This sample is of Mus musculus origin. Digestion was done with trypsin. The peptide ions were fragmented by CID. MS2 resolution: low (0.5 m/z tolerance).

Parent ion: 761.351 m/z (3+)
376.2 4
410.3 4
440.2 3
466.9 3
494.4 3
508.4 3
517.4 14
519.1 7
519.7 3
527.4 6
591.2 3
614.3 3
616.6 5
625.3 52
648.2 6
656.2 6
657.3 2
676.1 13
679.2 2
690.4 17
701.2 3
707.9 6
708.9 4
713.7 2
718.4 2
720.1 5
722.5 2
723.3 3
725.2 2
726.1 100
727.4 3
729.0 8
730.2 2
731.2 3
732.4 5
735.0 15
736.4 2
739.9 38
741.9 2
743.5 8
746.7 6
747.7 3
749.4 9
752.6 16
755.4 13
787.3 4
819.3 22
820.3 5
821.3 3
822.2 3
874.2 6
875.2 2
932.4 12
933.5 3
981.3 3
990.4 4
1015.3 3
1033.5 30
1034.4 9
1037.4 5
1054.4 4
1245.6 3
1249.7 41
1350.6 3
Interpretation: [TMT6plex]-NC[Carbamidomethyl]SVELTPDYSMESHQR
Confidence in the match: 99%
Modified residues: a TMT 6/10/11-plex tag on the N-terminus and carbamidomethylation on C2
Molecular formula: C91[13C]4H149N26[15N]O34S2
Bonds covered: 13 of 16
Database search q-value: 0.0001
Neutral mass: 2281.031 Da
Stretches of unproven order: N1-S3, P8-D9
Fragment ions: {"440.2": "y3+", "517.4": "b7++", "519.1": "y8++", "527.4": "y4+", "591.2": "b3+", "625.3": "y10++", "656.2": "y5+", "657.3": "y5+ 13C", "676.1": "y11++", "690.4": "b4+", "732.4": "y12++", "755.4": "precursor-H2O+++", "787.3": "y6+", "819.3": "b5+", "820.3": "b5+ 13C", "874.2": "y7+", "875.2": "y7+ 13C", "932.4": "b6+", "933.5": "b6+ 13C", "990.4": "b15++", "1033.5": "b7+", "1034.4": "b7+ 13C", "1037.4": "y8+", "1054.4": "b16++", "1245.6": "b9+", "1249.7": "y10+", "1350.6": "y11+"}